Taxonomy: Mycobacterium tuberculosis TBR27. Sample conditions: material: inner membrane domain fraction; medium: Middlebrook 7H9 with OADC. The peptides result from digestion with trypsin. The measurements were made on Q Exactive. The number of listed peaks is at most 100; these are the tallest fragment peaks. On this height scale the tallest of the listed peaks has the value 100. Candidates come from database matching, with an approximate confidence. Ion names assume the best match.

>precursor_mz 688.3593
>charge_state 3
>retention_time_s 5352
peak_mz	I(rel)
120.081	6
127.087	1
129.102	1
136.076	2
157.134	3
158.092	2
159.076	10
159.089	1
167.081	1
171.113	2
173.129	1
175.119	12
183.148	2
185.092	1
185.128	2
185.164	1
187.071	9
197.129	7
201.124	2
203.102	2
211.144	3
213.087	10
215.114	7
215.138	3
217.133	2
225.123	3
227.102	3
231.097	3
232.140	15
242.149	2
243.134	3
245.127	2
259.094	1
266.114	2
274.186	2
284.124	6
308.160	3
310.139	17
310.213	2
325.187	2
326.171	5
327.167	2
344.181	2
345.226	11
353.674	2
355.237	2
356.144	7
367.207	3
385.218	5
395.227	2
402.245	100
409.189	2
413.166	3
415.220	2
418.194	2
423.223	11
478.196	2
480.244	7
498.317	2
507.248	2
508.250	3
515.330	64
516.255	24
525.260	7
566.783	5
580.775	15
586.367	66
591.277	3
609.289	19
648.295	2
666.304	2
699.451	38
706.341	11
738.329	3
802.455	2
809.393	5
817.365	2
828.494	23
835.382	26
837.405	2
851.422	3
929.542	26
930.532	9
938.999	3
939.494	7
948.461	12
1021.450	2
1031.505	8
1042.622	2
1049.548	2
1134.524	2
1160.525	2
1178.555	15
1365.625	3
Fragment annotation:
  402.245 y(4)
  586.367 y(6)
  515.330 y(5)
  699.451 y(7)
  929.542 y(9)
  828.494 y(8)
  609.289 b(6)
  310.139 int. PPD
  232.140 y(2)
  175.119 y(1)
  423.223 int. PPDI
  345.226 y(3)
  159.076 a(2)
  213.087 int. PD
  187.071 b(2)
  930.532 y(9) M+1
  215.114 y(2)-NH3
  480.244 int. PPDIG
  939.494 y(18)(2+) M+1
  356.144 int. PEE
  197.129 int. LT-H2O
  284.124 b(3)
  326.171 int. PDI
  385.218 y(4)-NH3
  938.999 y(18)(2+)
  215.138 int. LT
  231.097 int. TE
  227.102 int. PE
  413.166 int. GPEE
  591.277 b(6)-H2O
  243.134 int. EL
  157.134 int. LA-CO
  225.123 int. EL-H2O
  1134.524 b(11)
  266.114 b(3)-H2O
  1042.622 y(10)
  185.128 int. LA
  648.295 b(7)-H2O
  158.092 y(1)-NH3
  1021.450 b(10)
  344.181 int. ELT
  242.149 int. ALG
  666.304 b(7)
  203.102 int. TE-CO
  171.113 int. IG
  478.196 b(5)-H2O
  355.237 int. LALG
  415.220 int. TELA
  259.094 int. EE
  185.092 int. PD-CO
Candidate: DAPPDIGPEELTELALGLGR (very strong)
PTMs: none | Monoisotopic mass: 2062.0582 Da | Explained intensity: 73% | Bond coverage: 14 of 19 | Protein match: Glycerol-3-phosphate acyltransferase (plsB, P9WI61) | Protein positions: 689-708 | Taxon: Mycobacterium tuberculosis